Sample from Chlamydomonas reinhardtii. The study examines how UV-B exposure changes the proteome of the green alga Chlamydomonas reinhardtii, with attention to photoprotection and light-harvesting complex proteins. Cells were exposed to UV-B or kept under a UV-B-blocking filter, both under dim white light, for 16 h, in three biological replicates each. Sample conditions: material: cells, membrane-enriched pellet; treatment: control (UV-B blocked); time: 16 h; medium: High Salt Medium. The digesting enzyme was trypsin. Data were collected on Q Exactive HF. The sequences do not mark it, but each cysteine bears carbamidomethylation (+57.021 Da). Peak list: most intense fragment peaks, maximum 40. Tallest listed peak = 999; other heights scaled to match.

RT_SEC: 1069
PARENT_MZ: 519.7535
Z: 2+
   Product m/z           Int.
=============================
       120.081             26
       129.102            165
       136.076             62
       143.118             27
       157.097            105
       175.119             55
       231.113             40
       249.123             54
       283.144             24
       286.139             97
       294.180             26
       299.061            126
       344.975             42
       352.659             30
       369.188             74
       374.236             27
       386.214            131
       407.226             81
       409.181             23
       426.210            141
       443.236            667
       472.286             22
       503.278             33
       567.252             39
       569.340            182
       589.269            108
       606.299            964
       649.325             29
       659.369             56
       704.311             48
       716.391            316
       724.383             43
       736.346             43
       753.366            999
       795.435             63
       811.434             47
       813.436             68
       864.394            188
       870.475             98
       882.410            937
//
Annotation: 175.119 = y1; 386.214 = y3; 443.236 = y4; 606.299 = y5; 753.366 = y6; 882.410 = y7; 157.097 = b2; 286.139 = b3; 864.394 = b8; 369.188 = y3-NH3; 426.210 = y4-NH3; 589.269 = y5-NH3; 736.346 = y6-NH3; 129.102 = a2; 120.081 = imm F; 136.076 = imm Y
Potential peptides:
#1 GVEFYGPNR (0.99)
Chemical formula: C47H67N13O14
Calculated mass: 1037.4930 Da
Mass error: -0.6 ppm
Explained intensity: 76%
Cleavages seen: 6 of 8
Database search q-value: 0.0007